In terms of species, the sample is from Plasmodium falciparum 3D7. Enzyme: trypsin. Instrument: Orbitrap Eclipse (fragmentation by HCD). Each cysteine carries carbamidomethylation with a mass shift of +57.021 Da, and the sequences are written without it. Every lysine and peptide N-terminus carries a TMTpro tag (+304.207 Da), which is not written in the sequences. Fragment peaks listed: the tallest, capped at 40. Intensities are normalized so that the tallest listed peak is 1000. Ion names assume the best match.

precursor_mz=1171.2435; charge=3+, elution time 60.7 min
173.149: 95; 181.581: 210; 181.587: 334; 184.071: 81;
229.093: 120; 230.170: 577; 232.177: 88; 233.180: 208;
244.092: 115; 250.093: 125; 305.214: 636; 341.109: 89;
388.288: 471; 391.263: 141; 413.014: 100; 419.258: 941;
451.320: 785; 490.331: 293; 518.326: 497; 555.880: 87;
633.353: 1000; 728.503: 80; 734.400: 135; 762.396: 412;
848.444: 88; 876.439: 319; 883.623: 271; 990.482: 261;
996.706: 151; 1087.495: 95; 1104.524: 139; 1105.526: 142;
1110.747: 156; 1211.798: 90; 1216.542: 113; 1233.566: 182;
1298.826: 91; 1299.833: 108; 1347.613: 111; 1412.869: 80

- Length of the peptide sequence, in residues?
  Residue count: 22.

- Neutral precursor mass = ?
  The neutral mass is 3510.709 Da, from (m/z − 1.00728) × 3.

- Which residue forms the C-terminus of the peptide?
  Lysine, i.e. K.

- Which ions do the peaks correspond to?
  451.320 is y1, 883.623 is y2, 996.706 is y3, 1110.747 is y4, 555.880 is y4^2, 1211.798 is y5, 1298.826 is y6, 1412.869 is y7, 419.258 is b1, 518.326 is b2, 633.353 is b3, 762.396 is b4, 876.439 is b5, 990.482 is b6, 1104.524 is b7, 1233.566 is b8, 1347.613 is b9, 1087.495 is b7-NH3, 1216.542 is b8-NH3, 391.263 is a1, 490.331 is a2, 734.400 is a4, 848.444 is a5, 229.093 is int. NN, 244.092 is int. EN, 305.214 is tag ion, 1105.526 is b7 M+1, 1299.833 is y6 M+1

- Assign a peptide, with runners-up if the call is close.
  NVDENNNENDS[Phospho]NLNENSTNLKK (very strong, 98%)

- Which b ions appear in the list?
  b1, b2, b3, b4, b5, b6, b7, b8 and b9.

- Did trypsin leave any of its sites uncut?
  The missed-cleavage count is 1, with no cut after K21.

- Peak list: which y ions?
  y1, y2, y3, y4, y5, y6 and y7.

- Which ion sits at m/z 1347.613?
  The ion at m/z 1347.613 is b9, corresponding to the first 9 residues (NVDENNNEN), charge 1+.